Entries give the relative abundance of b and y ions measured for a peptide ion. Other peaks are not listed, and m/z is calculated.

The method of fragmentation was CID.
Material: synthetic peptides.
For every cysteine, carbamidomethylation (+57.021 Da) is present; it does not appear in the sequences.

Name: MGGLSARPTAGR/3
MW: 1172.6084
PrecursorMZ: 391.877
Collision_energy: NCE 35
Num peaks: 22
152.0924 1 y3 2+
175.1190 1 y1
189.0692 11 b2
232.1404 1 y2
246.0907 7 b3
251.1426 1 y5 2+
303.1775 1 y3
329.1932 3 y6 2+
337.1761 3 b7 2+
359.1747 8 b4
364.7117 17 y7 2+
404.2252 1 y4
408.2278 92 y8 2+
436.2263 1 b9 2+
446.2068 2 b5
464.7698 13 y9 2+
493.2805 100 y10 2+
500.2556 1 b11 2+
501.2780 4 y5
517.2439 1 b6
657.3791 1 y6
673.3450 1 b7

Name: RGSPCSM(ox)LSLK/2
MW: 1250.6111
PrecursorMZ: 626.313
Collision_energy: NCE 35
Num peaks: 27
214.1299 2 b2
260.1969 22 y2
279.6263 1 b5 2+
301.1619 9 b3
304.1778 1 y5 2+
323.1423 2 b6 2+
347.2289 31 y3
396.6600 6 b7 2+
453.2020 14 b8 2+
460.3130 15 y4
476.2355 3 y8 2+
496.7180 19 b9 2+
519.7515 9 y9 2+
548.2623 1 y10 2+
553.2601 7 b10 2+
558.2453 17 b5
607.3484 3 y5
645.2773 14 b6
694.3804 7 y6
792.3127 33 b7
854.4110 1 y7
905.3968 37 b8
951.4638 10 y8
992.4288 60 b9
1038.4958 12 y9
1095.5173 10 y10
1105.5128 100 b10

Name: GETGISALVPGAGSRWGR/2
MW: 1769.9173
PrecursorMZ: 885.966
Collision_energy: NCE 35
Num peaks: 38
288.1190 1 b3
345.1405 3 b4
418.2197 7 y3
458.2245 4 b5
472.2465 10 y9 2+
521.7807 1 y10 2+
545.2566 4 b6
574.3209 3 y4
578.3227 4 y11 2+
613.8412 5 y12 2+
616.2937 5 b7
657.3573 25 y13 2+
661.3528 2 y5
677.3597 1 b15 2+
718.3743 5 y6
729.3777 9 b8
742.4100 7 y15 2+
770.3994 4 b16 2+
792.9339 100 y16 2+
798.9101 2 b17 2+
828.4462 9 b9
846.4329 6 y8
857.4552 4 y17 2+
925.4989 6 b10
943.4857 52 y9
982.5204 5 b11
1042.5541 11 y10
1053.5575 1 b12
1110.5790 1 b13
1155.6382 5 y11
1197.6110 1 b14
1226.6753 7 y12
1313.7073 4 y13
1353.7122 6 b15
1426.7914 1 y14
1483.8129 1 y15
1539.7914 2 b16
1596.8129 5 b17

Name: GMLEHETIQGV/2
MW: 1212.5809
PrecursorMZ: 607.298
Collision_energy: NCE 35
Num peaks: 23
175.1077 5 y2
189.0692 1 b2
302.1533 2 b3
303.1663 29 y3
349.1523 1 b6 2+
416.2504 9 y4
431.1959 2 b4
456.2182 15 b8 2+
513.2667 8 y9 2+
517.2980 3 y5
520.2475 100 b9 2+
548.7582 55 b10 2+
568.2548 8 b5
578.7870 12 y10 2+
646.3406 2 y6
697.2974 4 b6
783.3995 4 y7
798.3451 21 b7
911.4291 81 b8
912.4421 26 y8
1025.5262 1 y9
1039.4877 58 b9
1096.5092 4 b10

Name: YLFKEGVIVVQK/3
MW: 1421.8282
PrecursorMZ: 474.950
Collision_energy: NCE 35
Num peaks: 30
147.1128 1 y1
237.1577 4 y4 2+
275.1714 4 y2
277.1547 14 b2
293.6998 17 y5 2+
341.1840 1 b5 2+
343.2340 1 y6 2+
369.6947 1 b6 2+
371.7447 1 y7 2+
374.2398 17 y3
419.2289 9 b7 2+
424.2231 4 b3
436.2660 1 y8 2+
475.7709 1 b8 2+
500.3135 3 y9 2+
525.3051 6 b9 2+
552.3181 1 b4
573.8477 100 y10 2+
574.8394 10 b10 2+
586.3923 12 y5
630.3897 9 y11 2+
638.8687 2 b11 2+
681.3607 1 b5
685.4607 1 y6
738.3821 1 b6
742.4822 1 y7
837.4505 13 b7
871.5247 1 y8
950.5346 3 b8
1049.6030 1 b9

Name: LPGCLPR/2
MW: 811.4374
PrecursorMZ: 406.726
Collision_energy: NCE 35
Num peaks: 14
175.1190 8 y1
211.1441 17 b2
268.1656 1 b3
272.1717 2 y2
273.1469 1 y4 2+
301.6576 1 y5 2+
350.1840 100 y6 2+
385.2558 3 y3
428.1962 1 b4
541.2803 1 b5
545.2864 2 y4
602.3079 17 y5
638.3331 2 b6
699.3607 8 y6